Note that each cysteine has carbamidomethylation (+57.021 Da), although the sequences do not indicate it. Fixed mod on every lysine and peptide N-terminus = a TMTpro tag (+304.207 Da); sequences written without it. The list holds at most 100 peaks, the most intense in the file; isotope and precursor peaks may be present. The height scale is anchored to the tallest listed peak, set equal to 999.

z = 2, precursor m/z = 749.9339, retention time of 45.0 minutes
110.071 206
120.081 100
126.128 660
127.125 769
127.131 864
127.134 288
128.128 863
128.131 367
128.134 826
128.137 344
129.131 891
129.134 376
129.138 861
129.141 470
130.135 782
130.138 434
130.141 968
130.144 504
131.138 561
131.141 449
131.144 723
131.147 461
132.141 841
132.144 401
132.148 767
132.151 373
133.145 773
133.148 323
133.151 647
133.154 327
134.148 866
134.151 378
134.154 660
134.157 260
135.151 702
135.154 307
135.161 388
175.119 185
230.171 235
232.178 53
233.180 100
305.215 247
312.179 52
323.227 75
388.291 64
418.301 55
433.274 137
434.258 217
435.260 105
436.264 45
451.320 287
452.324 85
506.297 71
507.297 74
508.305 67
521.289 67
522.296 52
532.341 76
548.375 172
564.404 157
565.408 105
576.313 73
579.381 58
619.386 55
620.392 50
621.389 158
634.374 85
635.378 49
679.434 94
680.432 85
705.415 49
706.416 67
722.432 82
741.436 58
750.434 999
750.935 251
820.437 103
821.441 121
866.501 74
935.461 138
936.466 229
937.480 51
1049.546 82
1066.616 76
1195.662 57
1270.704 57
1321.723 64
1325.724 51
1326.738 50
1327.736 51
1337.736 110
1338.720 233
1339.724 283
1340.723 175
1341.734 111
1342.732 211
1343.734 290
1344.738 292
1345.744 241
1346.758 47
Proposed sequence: ESLADDLK (0.99)
Modifications: only the fixed ones; Molecular formula: C53[13C]14H113N11[15N]4O22; Calculated mass: 1497.8536 Da; Precursor mass error: -0.2 ppm; Taxon: Homo sapiens
Labelled peaks: 126.128 (tag reporter), 127.125 (tag reporter), 127.131 (tag reporter), 127.134 (tag reporter), 128.128 (tag reporter), 128.131 (tag reporter), 128.134 (tag reporter), 128.137 (tag reporter), 129.131 (tag reporter), 129.134 (tag reporter), 129.138 (tag reporter), 129.141 (tag reporter), 130.135 (tag reporter), 130.138 (tag reporter), 130.141 (tag reporter), 130.144 (tag reporter), 131.138 (tag reporter), 131.141 (tag reporter), 131.144 (tag reporter), 131.147 (tag reporter), 132.141 (tag reporter), 132.144 (tag reporter), 132.148 (tag reporter), 132.151 (tag reporter), 133.145 (tag reporter), 133.148 (tag reporter), 133.151 (tag reporter), 133.154 (tag reporter), 134.148 (tag reporter), 134.151 (tag reporter), 134.154 (tag reporter), 134.157 (tag reporter), 135.151 (tag reporter), 135.154 (tag reporter), 135.161 (tag reporter), 305.215 (cleaved tag), 434.258 (b1), 435.260 (b1 M+1), 436.264 (b1 M+2), 451.320 (y1), 452.324 (y1 M+1), 521.289 (b2), 564.404 (y2), 565.408 (y2 M+1), 634.374 (b3), 635.378 (b3 M+1), 679.434 (y3), 680.432 (y3 M+1), 705.415 (b4), 820.437 (b5), 935.461 (b6)

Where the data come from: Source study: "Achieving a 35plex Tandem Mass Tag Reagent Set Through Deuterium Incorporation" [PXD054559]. Sample origin: Homo sapiens. Recorded for this sample: material: cells. Proteolysis was carried out with trypsin. The peptide ions were fragmented by HCD.